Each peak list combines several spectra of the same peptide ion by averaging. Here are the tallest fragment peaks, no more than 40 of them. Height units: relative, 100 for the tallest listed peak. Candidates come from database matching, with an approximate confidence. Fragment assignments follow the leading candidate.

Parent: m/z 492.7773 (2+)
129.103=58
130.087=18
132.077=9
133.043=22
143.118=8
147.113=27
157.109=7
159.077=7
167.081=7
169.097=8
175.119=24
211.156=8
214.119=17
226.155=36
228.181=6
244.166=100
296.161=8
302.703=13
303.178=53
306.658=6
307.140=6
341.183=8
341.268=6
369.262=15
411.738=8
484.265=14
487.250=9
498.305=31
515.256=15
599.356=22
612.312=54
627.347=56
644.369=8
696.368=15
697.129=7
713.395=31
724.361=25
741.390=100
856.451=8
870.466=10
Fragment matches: 147.11 is y1 | 244.17 is y2 | 487.25 is y4 | 369.26 is b3 | 498.31 is b4 | 627.35 is b5 | 741.39 is b6 | 129.10 is y1-H2O | 130.09 is y1-NH3 | 226.16 is y2-H2O | 341.18 is y3-NH3 | 724.36 is b6-NH3 | 228.18 is a2 | 341.27 is a3 | 599.36 is a5 | 713.40 is a6 | 484.27 is precursor-NH3 2+
Leading candidate: RVIEENPK
Confidence in the match: confident, 99%
Modifications: none | Matched intensity: 63% | Residues whose order the peaks leave open: R1-I3

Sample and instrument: Organism of origin: Escherichia coli. The technique used to fragment the peptides was HCD.